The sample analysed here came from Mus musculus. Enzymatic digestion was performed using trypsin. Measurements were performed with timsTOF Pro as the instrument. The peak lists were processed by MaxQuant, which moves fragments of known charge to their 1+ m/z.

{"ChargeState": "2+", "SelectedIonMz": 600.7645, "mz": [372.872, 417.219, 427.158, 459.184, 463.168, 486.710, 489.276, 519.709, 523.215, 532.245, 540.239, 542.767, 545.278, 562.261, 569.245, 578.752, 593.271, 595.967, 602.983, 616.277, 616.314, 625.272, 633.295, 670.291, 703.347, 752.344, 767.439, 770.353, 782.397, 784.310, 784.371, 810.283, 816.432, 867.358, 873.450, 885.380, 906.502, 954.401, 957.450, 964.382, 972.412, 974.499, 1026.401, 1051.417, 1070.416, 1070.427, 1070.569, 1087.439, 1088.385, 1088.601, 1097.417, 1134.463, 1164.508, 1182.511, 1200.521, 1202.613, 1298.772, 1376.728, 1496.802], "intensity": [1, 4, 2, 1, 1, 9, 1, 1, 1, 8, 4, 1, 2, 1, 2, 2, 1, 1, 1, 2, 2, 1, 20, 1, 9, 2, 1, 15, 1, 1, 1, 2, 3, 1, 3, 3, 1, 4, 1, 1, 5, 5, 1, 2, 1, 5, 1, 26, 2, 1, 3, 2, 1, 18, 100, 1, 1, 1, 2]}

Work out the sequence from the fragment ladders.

The precursor m/z of 600.7645 at charge 2+ translates to a neutral mass of 1199.514 Da.

Reading from the C-terminal end, the y series starts at water plus a proton (19.018):
y? 417.219: +398.201 = a stretch of undetermined residues
y? 532.245: +115.026 = D
y? 633.295: +101.050 = T
y? 770.353: +137.058 = H
y? 885.380: +115.027 = D
y? 972.412: +87.032 = S
y? 1087.439: +115.027 = D
What remains between the final y ion and the whole peptide (MH+)? 113.08 = L/I

These singly charged ions give only part of the sequence: LDSDHTD<gap 398.201>. Any L could be I.

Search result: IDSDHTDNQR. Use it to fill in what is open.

NQR accounts for the 398.201 gap (calc. 398.203).
Its calculated mass is 1199.517 Da, and the precursor gives 1199.514.

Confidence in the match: 99%
Fragment ions:
m/z 417.219: y(3)
m/z 532.245: y(4)
m/z 633.295: y(5)
m/z 770.353: y(6)
m/z 885.380: y(7)
m/z 972.412: y(8)
m/z 486.710: y(8)^2
m/z 1087.439: y(9)
m/z 784.310: b(7)
m/z 752.344: y(6)-H2O
m/z 954.401: y(8)-H2O
m/z 1070.416: y(9)-NH3
m/z 1200.521: prec
m/z 459.184: int. TDNQ